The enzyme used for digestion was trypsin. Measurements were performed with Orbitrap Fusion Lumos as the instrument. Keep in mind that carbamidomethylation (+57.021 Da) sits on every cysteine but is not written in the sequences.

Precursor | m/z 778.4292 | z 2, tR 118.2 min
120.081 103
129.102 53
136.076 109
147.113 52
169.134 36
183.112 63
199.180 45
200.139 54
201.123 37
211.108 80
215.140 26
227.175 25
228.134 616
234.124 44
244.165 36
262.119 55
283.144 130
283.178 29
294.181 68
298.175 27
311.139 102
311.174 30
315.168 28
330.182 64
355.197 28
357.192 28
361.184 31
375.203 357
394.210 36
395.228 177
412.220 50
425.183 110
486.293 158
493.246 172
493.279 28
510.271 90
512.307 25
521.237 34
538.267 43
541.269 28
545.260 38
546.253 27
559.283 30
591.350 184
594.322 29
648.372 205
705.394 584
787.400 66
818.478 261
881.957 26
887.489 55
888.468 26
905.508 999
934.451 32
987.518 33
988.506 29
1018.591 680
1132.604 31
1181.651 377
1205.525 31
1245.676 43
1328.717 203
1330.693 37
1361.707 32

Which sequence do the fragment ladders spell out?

Precursor at m/z 778.4292 and 2+, hence neutral mass 1554.844 Da.

y fragments, read from the C-terminus, starting with one water and one proton (19.018):
y1 147.113: +128.095 = K
y2 294.181: +147.068 = F
y3 395.228: +101.047 = T
y5 591.350: +196.122 = perhaps P + V (order unknown)
y6 648.372: +57.022 = G
y7 705.394: +57.022 = G
y8 818.478: +113.084 = L/I
y9 905.508: +87.030 = S
y10 1018.591: +113.083 = L/I
y11 1181.651: +163.060 = Y
y12 1328.717: +147.066 = F
Remaining mass between the last y ion and MH+: 227.13 = perhaps A + R, or L/I + N, or Q + V (order unknown)

For the b series, read from the N-terminus and start from a proton (1.007):
b2 228.134: +227.127 = perhaps A + R, or L/I + N, or Q + V (order unknown)
b3 375.203: +147.069 = F
b4 538.267: +163.064 = Y

Together the steps give {227.127}FYLSLGG{196.122}TFK, with each open stretch written as its mass. I and L are not distinguished.

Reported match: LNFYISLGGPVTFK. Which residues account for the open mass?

227.127: LN, 227.127 by calculation
196.122: PV, 196.121 by calculation
Total: 1554.845 Da calculated, 1554.844 Da from the precursor.

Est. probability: 99%
Fragment annotation: 120.08 is immonium F; 129.10 is y1-H2O; 136.08 is immonium Y; 147.11 is y1; 183.11 is internal IS-H2O; 200.14 is a2; 201.12 is internal IS; 211.11 is b2-NH3; 228.13 is b2; 234.12 is internal NF-CO; 262.12 is internal NF; 283.14 is internal FY-CO; 294.18 is y2; 298.18 is internal PVT; 311.14 is internal FY; 315.17 is internal SLGG; 355.20 is internal GPVT; 357.19 is b3-H2O; 375.20 is b3; 395.23 is y3; 425.18 is internal NFY; 510.27 is a4; 521.24 is b4-NH3; 538.27 is b4; 591.35 is y5; 648.37 is y6; 705.39 is y7; 818.48 is y8; 905.51 is y9; 1018.59 is y10; 1181.65 is y11; 1328.72 is y12